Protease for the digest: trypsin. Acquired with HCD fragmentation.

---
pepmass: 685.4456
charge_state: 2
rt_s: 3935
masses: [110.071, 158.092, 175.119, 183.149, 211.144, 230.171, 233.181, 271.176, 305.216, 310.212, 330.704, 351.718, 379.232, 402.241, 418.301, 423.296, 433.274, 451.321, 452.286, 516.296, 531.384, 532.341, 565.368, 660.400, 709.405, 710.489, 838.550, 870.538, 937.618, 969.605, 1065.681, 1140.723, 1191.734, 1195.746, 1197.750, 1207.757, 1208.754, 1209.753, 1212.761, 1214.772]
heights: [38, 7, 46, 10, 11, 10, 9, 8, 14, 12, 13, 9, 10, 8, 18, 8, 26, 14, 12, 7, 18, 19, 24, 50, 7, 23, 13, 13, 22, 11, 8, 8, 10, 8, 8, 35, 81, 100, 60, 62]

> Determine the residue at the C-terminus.
It is arginine (R).

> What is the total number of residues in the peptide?
Residue count: 9.

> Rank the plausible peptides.
[+304.2071]-QVQPLVLLR
Certainty: very strong

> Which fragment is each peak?
158.092 (y1-NH3), 175.119 (y1), 271.176 (y2-NH3), 305.216 (tag ion), 310.212 (PLV internal), 423.296 (PLVL internal), 433.274 (b1), 532.341 (b2), 660.400 (b3), 710.489 (y6), 838.550 (y7), 870.538 (b5), 937.618 (y8), 969.605 (b6)

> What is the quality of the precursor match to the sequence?
m/z (calc) = 685.4462; error = -0.8 ppm.